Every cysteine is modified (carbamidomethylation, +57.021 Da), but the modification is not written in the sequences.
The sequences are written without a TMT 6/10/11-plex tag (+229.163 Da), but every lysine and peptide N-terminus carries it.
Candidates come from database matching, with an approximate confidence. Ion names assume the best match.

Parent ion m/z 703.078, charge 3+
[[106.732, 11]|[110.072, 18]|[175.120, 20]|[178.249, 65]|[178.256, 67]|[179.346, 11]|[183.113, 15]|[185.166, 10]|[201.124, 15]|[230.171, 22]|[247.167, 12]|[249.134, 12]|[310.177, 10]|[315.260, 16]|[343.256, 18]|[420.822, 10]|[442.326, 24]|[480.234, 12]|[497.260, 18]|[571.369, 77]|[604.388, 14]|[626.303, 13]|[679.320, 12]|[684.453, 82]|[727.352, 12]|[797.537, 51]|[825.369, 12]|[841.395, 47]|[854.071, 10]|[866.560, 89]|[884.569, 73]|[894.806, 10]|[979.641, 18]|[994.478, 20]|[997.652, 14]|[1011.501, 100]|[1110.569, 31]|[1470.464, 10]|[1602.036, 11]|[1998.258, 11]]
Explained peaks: 175.120 y1 +R, 497.260 y4 +HAN, 249.134 y4++, 626.303 y5 +E, 727.352 y6 +T, 841.395 y7 +N, 1011.501 y9 +GL, 1110.569 y10 +V, 343.256 b1 +I, 442.326 b2 +V, 571.369 b3 +E, 684.453 b4 +L, 797.537 b5 +L, 884.569 b6 +S, 997.652 b7 +L, 480.234 y4-NH3, 994.478 y9-NH3, 866.560 b6-H2O, 979.641 b7-H2O, 315.260 a1, 183.113 internal-LS-H2O, 201.124 internal-LS, 110.072 Imm-H, 230.171 whole tag
Top candidate: IVELLSLVGLNTEHANR (near certain)
Molecular formula: C90[13C]4H160N25[15N]O28 | Calculated monoisotopic mass: 2106.2000 Da | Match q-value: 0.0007 | Protein: Oligopeptide/dipeptide ABC transporter, ATPase subunit (Dhaf_3017, B8FZX9) | Location: 134-150 | Neutral mass: 2106.212 Da | Residues whose order the peaks leave open: G9-L10, H14-N16

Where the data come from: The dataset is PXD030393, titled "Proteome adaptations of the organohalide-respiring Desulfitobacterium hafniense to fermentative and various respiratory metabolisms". Source species: Desulfitobacterium hafniense DCB-2. Sample details: strain: DCB-2; material: cells; extract: OFF-Gel peptide fraction; fraction: 05. Proteolysis: trypsin. Instrument = Orbitrap Fusion Lumos; fragmentation = HCD.